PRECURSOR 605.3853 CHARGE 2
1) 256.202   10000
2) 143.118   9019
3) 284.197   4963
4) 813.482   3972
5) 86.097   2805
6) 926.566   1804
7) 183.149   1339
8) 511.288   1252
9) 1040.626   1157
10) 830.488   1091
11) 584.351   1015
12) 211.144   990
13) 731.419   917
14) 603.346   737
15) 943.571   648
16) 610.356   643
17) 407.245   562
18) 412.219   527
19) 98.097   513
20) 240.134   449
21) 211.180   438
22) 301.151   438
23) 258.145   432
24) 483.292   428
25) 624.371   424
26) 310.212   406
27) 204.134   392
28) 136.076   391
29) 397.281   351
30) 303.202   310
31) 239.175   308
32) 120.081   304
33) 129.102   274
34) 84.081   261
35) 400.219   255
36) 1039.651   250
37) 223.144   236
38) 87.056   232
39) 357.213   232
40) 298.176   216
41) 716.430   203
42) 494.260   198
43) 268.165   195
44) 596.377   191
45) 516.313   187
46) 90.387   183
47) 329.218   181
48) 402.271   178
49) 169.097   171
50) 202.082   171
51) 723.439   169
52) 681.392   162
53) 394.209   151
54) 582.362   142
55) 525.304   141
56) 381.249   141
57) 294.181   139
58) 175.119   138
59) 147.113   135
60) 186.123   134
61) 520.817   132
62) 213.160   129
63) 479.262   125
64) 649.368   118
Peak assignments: y1 = 147.113; y2 = 204.134; y3 = 303.202; y4 = 402.271; y5 = 516.313; y6 = 603.346; y7 = 716.430; y8 = 813.482; y8++ = 407.245; y9 = 926.566; y10 = 1039.651; b2 = 284.197; b3 = 397.281; y1-H2O = 129.102; y2-H2O = 186.123; a1 = 143.118; a2 = 256.202; parent-H2O++ = 596.377; int. LP-CO = 183.149; int. SN = 202.082; int. LP = 211.144; int. PIS = 298.176; int. SNV = 301.151; int. SNVV = 400.219; int. PISN = 412.219; int. PISNV = 511.288; int. PISNVV = 610.356; Imm-K-NH3 = 84.081; Imm-L/I = 86.097; Imm-N = 87.056
ID: [+57.0215]-LLLPISNVVGK
Chance of being right: 0.85
Lower-ranked matches: nothing close
Mods: carbamidomethylation on the N-terminus
Error: +5.6 ppm
Protein: Phosphoglycerate kinase (pgk, L7VTZ3)
Position in protein: 264-274
Protein's organism: Thermoclostridium stercorarium
Residues whose order the peaks leave open: none

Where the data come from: The sample: organism: SEM1b microbial consortium (Ruminiclostridium thermocellum, Coprothermobacter proteolyticus, Methanothermobacter thermautotrophicus and others); material: cells from culture; medium: spruce cellulose medium; time: 38 h. The peptides result from digestion with trypsin. Which instrument and fragmentation? Q Exactive and HCD.